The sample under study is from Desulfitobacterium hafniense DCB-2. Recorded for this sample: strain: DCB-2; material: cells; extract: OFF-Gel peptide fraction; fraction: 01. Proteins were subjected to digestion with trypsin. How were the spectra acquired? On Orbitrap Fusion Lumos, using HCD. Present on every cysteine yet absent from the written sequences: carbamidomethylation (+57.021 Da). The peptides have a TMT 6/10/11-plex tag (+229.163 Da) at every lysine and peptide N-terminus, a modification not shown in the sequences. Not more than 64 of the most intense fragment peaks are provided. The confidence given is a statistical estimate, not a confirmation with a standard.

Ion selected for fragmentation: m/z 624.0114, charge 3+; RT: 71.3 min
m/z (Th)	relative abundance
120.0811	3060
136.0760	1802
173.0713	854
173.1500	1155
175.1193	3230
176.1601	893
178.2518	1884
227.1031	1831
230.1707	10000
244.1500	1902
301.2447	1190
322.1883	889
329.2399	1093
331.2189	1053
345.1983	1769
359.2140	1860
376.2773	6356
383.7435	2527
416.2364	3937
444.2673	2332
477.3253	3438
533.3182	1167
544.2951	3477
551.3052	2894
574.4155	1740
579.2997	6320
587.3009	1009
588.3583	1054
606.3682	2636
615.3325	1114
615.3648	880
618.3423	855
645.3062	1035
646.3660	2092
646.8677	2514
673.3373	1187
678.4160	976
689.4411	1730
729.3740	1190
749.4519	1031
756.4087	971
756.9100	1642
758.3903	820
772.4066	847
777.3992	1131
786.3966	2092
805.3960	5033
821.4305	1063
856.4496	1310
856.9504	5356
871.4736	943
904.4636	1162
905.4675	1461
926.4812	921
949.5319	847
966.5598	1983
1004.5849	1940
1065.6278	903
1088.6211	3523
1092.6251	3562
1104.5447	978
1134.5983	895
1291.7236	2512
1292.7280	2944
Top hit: EGYPEVAEAYKR
Reliability: almost certain, 99%
Formula: C79[13C]8H134N18[15N]2O25
Monoisotopic mass: 1869.0038 Da
Bond coverage: 7 of 11
Protein: Rubrerythrin (Dhaf_4567, B8FWS0)
Protein positions: 86-97
Neutral mass: 1869.012 Da
Order not shown by the fragments: P4-E5, A7-E8, A9-K11
Assigned peaks: y1 +R 175.1193, y4^2+ +AYK 383.7435, y6 +AE 966.5598, y7 +V 1065.6278, y7^2+ 533.3182, y9 +PE 1291.7236, y9^2+ 646.3660, y11^2+ +GY 756.4087, b1 +E 359.2140, b2 +G 416.2364, b3 +Y 579.2997, b5 +PE 805.3960, b6 +V 904.4636, b8 +AE 1104.5447, y3-NH3 678.4160, y4-NH3 749.4519, y6-NH3 949.5319, a1 331.2189, a3 551.3052, a5 777.3992, Y immonium 136.0760, cleaved tag 230.1707, y9^2+ isotope 646.8677, y11^2+ isotope 756.9100, y9 isotope 1292.7280